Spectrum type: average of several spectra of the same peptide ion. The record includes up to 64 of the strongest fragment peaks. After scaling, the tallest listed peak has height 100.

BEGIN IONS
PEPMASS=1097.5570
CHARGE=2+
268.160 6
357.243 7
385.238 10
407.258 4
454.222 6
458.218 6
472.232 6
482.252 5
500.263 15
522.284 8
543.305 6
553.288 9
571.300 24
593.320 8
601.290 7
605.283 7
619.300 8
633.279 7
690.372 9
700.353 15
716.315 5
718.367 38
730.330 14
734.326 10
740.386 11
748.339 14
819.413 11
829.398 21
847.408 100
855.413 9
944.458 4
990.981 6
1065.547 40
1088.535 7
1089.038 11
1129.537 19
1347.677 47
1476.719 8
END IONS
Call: LTAVDAFEPGQPLDFADLFK (prob. 99%)
Molecular formula: C103H152N22O31 | Theoretical neutral mass: 2193.0994 Da | Matched intensity: 83% | Bonds covered: 12 of 19
Labelled peaks: [(268.160, "b3-H2O"), (357.243, "a4"), (385.238, "b4"), (407.258, "y3"), (454.222, "int(QPLD)"), (482.252, "b5-H2O"), (500.263, "b5"), (522.284, "y4"), (543.305, "a6"), (553.288, "b6-H2O"), (571.300, "b6"), (593.320, "y5"), (690.372, "a7"), (700.353, "b7-H2O"), (718.367, "b7"), (740.386, "y6"), (819.413, "a8"), (829.398, "b8-H2O"), (847.408, "b8"), (855.413, "y7"), (944.458, "b9"), (1065.547, "y9"), (1088.535, "precursor-H2O++"), (1089.038, "precursor-NH3++"), (1129.537, "b11"), (1347.677, "y12"), (1476.719, "y13")]

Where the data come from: The sample material stems from Zea mays. Ions fragmented via CID.